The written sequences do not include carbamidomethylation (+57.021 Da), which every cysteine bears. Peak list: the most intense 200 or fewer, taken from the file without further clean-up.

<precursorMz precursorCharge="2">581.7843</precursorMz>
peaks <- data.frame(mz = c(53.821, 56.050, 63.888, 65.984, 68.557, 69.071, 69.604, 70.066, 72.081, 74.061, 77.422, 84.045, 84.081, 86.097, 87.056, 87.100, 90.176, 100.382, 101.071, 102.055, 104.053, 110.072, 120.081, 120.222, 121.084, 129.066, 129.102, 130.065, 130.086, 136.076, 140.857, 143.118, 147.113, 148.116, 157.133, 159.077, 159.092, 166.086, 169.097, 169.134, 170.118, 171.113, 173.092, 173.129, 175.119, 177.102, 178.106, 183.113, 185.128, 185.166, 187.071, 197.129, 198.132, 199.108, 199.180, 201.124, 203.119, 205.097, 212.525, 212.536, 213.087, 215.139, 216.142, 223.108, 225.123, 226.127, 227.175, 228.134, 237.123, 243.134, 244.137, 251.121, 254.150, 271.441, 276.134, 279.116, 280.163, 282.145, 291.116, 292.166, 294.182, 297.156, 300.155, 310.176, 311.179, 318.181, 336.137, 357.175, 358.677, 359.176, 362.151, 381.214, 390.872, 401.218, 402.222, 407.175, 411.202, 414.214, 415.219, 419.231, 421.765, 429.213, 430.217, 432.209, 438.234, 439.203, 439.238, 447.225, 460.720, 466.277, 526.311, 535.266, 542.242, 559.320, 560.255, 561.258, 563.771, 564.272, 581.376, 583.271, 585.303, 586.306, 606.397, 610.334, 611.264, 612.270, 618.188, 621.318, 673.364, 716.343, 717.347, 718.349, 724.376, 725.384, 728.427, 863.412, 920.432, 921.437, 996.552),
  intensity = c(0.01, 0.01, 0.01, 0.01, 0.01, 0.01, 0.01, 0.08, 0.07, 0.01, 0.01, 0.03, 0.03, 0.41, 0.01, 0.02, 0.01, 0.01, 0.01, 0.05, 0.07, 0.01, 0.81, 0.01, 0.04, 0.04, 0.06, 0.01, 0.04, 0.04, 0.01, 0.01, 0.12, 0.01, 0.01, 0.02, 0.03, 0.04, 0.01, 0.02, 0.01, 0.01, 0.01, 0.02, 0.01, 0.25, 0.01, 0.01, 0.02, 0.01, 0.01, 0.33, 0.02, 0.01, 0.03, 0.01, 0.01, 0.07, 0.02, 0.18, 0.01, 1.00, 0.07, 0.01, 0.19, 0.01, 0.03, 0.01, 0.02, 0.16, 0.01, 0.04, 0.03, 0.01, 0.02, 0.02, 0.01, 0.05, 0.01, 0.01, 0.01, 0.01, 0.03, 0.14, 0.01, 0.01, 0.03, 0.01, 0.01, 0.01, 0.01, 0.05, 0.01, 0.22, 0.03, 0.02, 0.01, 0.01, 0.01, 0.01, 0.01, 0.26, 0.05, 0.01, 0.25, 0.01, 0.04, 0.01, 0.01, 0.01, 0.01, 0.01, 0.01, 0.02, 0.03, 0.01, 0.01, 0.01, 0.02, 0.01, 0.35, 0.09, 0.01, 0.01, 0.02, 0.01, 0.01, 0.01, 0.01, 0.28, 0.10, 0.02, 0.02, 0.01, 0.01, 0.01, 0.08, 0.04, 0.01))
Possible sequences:
1. EIGFMFGAYK (99%)
Mods: none | Molecular formula: C56H79N11O14S | Precursor mass error: +1.0 ppm | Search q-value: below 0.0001 | Protein's organism: Cryptococcus neoformans | Neutral mass: 1161.554 Da | Order not fixed by the main ion series: E1-I2
Explained peaks:
- 215.139: a2
- 120.081: immonium F
- 86.097: immonium L/I
- 585.303: y5
- 716.343: y6
- 429.213: b4-H2O
- 177.102: GF-CO internal
- 438.234: y4
- 225.123: b2-H2O
- 243.134: b2
- 310.176: y2
- 147.113: y1
- 717.347: y6 M+1
- 586.306: y5 M+1
- 920.432: y8
- 216.142: a2 M+1
- 104.053: immonium M
- 205.097: GF internal
- 129.102: y1-H2O
- 430.217: b4-H2O M+1
- 102.055: a1
- 381.214: y3
- 282.145: b3-H2O
- 129.066: GA internal
- 251.121: FM-CO internal
- 136.076: immonium Y
- 439.238: y4 M+1
- 921.437: y8 M+1
- 130.086: y1-NH3
- 121.084: immonium F M+1
- 560.255: b5-H2O
- 84.081: immonium K-NH3
- 84.045: immonium E-H2O
- 300.155: b3
- 336.137: GFM internal
- 276.134: FGA internal
- 407.175: MFGA internal
- 718.349: y6 M+2
- 87.100: immonium L/I M+1
- 279.116: FM internal
- 178.106: GF-CO internal M+1
- 171.113: IG internal
- 419.231: a4
- 101.071: GA-CO internal
- 226.127: b2-H2O M+1
- 447.225: b4
- 143.118: IG-CO internal
- 244.137: b2 M+1
- 311.179: y2 M+1
- 432.209: y7++
- 292.166: y2-H2O
- 318.181: IGF internal
- 460.720: y8++
- 863.412: y7
- 561.258: b5-H2O M+1
- 358.677: y6++
- 148.116: y1 M+1
- 359.176: y6++ M+1

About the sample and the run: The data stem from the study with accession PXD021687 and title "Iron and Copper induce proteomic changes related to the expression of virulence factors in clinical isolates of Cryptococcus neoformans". Sample origin: Cryptococcus neoformans VNI. Experimental condition: strain: clinical isolate 2807 (VNI); material: cytoplasmic protein extract of yeast cells; medium: minimal medium. Proteolysis was carried out with trypsin. MS instrument: Q Exactive HF.